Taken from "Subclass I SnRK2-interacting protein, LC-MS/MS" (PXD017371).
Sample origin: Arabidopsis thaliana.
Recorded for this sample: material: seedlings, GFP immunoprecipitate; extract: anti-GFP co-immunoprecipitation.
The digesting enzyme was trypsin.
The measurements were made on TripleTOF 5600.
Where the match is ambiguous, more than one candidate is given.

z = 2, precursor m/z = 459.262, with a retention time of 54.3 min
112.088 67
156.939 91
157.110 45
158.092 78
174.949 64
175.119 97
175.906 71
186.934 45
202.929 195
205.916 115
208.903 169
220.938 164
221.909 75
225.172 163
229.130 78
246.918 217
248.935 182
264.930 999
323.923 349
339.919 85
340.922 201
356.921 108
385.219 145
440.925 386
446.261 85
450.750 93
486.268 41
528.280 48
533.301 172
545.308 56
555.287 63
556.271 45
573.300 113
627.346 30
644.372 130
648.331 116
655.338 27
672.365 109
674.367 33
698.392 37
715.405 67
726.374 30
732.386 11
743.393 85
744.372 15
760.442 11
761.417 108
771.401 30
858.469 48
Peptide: RIDTSVAR
Confidence: confident
Not ruled out: none
Modifications: none; Elemental formula: C37H68N14O13; Calculated mass: 916.5090 Da; Backbone bonds with an ion: 7 of 7; Residues whose order the peaks leave open: none
Assignments:
- y1, 175.119
- y5, 533.301
- y6, 648.331
- y7, 761.417
- b3, 385.219
- b4, 486.268
- b5, 573.300
- b6, 672.365
- b7, 743.393
- y1-H2O, 157.110
- y1-NH3, 158.092
- y2-NH3, 229.130
- b5-H2O, 555.287
- b5-NH3, 556.271
- b6-NH3, 655.338
- b7-NH3, 726.374
- a6, 644.372
- a7, 715.405
- precursor-NH3^2, 450.750
- imm(R-NH3), 112.088